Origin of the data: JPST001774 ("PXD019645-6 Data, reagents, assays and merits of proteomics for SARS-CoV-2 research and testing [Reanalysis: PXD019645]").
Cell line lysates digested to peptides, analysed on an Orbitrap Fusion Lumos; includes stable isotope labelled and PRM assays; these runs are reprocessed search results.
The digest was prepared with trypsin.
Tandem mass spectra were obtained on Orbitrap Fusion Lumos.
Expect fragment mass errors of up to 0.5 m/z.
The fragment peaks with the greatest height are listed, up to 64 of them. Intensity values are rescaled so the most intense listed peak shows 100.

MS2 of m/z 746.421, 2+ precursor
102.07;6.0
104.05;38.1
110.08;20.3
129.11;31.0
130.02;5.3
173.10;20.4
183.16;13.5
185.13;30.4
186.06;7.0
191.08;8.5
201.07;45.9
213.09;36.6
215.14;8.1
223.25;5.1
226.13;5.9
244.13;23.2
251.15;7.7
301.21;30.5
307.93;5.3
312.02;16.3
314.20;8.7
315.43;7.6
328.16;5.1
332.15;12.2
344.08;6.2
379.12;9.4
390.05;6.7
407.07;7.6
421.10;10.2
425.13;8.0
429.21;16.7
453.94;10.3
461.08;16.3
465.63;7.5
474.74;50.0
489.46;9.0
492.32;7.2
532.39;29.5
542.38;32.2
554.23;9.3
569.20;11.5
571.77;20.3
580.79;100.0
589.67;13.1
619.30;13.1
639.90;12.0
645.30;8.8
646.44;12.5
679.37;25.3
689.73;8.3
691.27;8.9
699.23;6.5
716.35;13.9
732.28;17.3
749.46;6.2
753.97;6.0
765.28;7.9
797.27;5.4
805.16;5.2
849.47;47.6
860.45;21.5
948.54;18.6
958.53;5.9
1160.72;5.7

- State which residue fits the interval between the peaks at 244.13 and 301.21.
  The observed gap, 57.08, agrees with the residue mass of glycine (G), 57.02.

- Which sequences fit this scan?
  ISMPDVGLHLKGPK 99%

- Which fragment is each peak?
  immonium M 104.05
immonium H 110.08
y(1)-H2O 129.11
a(2) 173.10
b(2)-H2O 183.16
b(2) 201.07
y(2)-H2O 226.13
y(2) 244.13
y(3) 301.21
b(3)-H2O 314.20
b(3) 332.15
y(8)(2+) 425.13
b(4) or y(4) 429.21
y(9)(2+) 474.74
y(10)(2+) or b(10)(2+) 532.39
y(5) 542.38
y(11)-H2O(2+) 571.77
y(11)(2+) 580.79
y(12)(2+) 646.44
y(6) 679.37
y(8) 849.47
y(9) 948.54
y(11) 1160.72

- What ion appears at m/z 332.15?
  Assignment for m/z 332.15: b(3), i.e. the first 3 residues (ISM), charge 1+.

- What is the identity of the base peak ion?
  m/z 580.79 is assigned as y(11)(2+), that is, the last 11 residues (PDVGLHLKGPK), charge 2+.